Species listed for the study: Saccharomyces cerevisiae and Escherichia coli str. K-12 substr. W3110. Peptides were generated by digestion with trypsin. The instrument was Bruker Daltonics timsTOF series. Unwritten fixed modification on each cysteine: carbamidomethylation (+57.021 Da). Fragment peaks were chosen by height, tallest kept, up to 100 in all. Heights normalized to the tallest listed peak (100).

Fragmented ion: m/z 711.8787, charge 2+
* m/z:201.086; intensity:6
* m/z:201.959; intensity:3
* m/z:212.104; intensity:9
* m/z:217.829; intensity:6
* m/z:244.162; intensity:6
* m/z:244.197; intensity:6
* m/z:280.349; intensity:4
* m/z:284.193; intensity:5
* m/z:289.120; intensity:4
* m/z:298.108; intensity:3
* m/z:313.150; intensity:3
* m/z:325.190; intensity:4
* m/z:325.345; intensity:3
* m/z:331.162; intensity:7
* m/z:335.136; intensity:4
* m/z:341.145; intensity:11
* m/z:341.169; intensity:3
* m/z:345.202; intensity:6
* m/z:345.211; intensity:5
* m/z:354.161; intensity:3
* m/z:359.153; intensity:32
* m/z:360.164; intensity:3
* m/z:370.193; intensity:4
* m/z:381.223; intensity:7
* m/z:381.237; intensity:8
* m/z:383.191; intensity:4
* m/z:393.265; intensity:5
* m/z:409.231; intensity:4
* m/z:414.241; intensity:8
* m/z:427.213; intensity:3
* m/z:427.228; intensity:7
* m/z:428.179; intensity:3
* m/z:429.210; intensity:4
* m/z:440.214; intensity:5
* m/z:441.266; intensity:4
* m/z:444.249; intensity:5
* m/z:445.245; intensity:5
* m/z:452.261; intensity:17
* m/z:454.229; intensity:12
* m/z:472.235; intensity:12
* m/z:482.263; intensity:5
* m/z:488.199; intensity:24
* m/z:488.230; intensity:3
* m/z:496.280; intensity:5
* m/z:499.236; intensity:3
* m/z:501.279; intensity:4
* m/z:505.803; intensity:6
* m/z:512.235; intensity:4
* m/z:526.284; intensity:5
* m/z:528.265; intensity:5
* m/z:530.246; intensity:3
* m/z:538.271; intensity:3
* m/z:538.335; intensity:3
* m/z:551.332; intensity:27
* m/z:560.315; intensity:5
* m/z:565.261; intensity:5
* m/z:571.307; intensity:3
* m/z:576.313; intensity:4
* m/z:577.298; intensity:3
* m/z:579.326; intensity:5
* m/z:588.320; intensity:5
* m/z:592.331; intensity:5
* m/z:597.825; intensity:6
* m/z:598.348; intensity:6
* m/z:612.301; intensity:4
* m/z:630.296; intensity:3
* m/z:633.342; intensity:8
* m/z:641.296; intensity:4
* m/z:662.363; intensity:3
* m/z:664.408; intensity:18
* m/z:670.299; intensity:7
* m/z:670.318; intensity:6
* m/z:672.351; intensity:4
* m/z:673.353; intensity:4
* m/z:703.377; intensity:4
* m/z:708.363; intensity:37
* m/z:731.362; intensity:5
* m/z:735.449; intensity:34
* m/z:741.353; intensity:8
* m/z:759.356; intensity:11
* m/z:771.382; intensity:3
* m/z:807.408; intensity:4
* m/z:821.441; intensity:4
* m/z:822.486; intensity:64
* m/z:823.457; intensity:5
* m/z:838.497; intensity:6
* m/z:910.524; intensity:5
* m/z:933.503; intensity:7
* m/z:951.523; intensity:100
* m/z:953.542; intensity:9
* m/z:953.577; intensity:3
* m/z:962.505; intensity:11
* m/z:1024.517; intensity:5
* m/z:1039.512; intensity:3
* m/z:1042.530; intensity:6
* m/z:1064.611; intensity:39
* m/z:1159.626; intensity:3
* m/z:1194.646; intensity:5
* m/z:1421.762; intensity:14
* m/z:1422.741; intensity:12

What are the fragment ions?
201.09 = int. AE | 212.10 = b3-H2O | 244.16 = y2 | 284.19 = int. ALV | 331.16 = a4 | 341.15 = b4-H2O | 359.15 = b4 | 381.22 = y3 | 452.26 = y4 | 454.23 = b5-H2O | 472.24 = b5 | 551.33 = y5 | 588.32 = y11-H2O 2+ | 664.41 = y6 | 670.30 = b7-H2O | 703.38 = p-NH3 2+ | 735.45 = y7 | 741.35 = b8-H2O | 759.36 = b8 | 822.49 = y8 | 933.50 = y9-H2O | 951.52 = y9 | 1024.52 = b11-H2O | 1042.53 = b11 | 1064.61 = y10

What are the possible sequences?
GTAEIESALVAHPK (99%)

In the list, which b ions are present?
b4, b5, b8 and b11.

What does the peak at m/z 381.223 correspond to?
That's y3 at m/z 381.223, in other words the last 3 residues (HPK), charge 1+.